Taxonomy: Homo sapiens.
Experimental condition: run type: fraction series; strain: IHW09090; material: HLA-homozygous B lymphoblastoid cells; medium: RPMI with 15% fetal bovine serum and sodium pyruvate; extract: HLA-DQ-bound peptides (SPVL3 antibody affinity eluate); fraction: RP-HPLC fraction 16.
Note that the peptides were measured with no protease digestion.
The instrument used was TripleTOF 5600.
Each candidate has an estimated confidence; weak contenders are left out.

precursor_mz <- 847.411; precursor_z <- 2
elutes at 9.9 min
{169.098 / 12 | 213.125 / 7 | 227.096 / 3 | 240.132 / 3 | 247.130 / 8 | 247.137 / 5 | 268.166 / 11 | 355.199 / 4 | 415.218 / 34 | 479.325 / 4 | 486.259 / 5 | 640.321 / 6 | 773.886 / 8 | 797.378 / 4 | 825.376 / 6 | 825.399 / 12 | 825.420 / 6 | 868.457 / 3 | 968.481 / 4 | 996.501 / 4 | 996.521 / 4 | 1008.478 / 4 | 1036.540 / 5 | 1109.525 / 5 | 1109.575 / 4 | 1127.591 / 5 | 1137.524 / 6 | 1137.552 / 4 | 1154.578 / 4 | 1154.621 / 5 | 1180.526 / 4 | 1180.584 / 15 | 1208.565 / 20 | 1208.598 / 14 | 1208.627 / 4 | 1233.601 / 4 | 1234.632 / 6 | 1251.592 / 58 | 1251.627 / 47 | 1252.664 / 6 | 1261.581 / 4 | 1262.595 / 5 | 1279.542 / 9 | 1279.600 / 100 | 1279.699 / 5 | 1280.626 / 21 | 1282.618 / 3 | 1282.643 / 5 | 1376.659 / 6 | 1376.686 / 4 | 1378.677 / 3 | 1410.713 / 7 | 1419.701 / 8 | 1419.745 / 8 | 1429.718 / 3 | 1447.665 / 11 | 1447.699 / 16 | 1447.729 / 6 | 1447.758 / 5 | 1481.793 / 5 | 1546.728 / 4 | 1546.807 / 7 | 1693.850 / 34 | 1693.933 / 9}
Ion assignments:
y2: 247.13
y4: 415.22
y5: 486.26
y11: 1154.58
y12: 1282.64
y14: 1410.71
b8: 825.38
b11: 1137.52
b12: 1208.57
b13: 1279.60
b14: 1376.66
b15: 1447.70
b16 2+: 773.89
y11-NH3: 1137.55
b13-H2O: 1261.58
b13-NH3: 1262.60
a15: 1419.70
int. PAV: 268.17
Proposed peptide: GPEGAQERPSQAAPAVE
Estimated probability: 0.99
Matched intensity: 39%
Bond coverage: 10 of 16
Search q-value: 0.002
Protein match: Alpha-taxilin (TXLNA, P40222)
Protein's organism: Homo sapiens
Precursor neutral mass: 1692.807 Da
Order taken from the database: G1-E3, G4-A5, E7-R8, P9-Q11